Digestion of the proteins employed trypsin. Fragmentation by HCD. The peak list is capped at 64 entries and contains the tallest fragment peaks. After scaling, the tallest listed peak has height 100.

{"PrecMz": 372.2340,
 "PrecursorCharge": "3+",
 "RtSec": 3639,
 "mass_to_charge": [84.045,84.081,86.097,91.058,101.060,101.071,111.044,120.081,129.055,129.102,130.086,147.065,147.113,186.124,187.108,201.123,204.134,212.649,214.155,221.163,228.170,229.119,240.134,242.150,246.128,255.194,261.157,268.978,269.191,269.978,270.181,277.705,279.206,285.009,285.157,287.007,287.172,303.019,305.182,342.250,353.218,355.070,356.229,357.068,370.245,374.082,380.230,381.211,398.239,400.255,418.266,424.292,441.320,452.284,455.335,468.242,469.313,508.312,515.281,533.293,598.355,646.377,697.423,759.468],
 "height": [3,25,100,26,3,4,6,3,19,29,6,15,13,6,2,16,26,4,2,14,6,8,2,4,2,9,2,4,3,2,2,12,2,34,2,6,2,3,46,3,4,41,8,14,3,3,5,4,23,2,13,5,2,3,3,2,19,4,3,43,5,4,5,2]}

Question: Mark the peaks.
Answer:
147.11 → y1 +K
204.13 → y2 +G
305.18 → y3 +T
418.27 → y4 +I
533.29 → y5 +D
646.38 → y6 +I
759.47 → y7 +L
380.23 → y7 2+
508.31 → y9 2+ +KQ
228.17 → b2 +VK
356.23 → b3 +Q
469.31 → b4 +L
697.42 → b6 +ID
129.10 → y1-H2O
130.09 → y1-NH3
186.12 → y2-H2O
187.11 → y2-NH3
287.17 → y3-H2O
400.26 → y4-H2O
201.12 → y4-NH3 2+
515.28 → y5-H2O
452.28 → b4-NH3
441.32 → a4
214.16 → int(QL-CO)
229.12 → int(ID)
242.15 → int(QL)
370.25 → int(KQL)
84.05 → imm Q-NH3
84.08 → imm K-NH3
86.10 → imm L/I
101.07 → imm Q

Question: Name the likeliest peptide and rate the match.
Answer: VKQLIDITGK
Confidence: firm

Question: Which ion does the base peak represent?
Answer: It is imm L/I at m/z 86.097: the immonium ion of leucine or isoleucine.

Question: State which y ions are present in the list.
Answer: y1, y2, y3, y4, y5, y6, y7 and y9.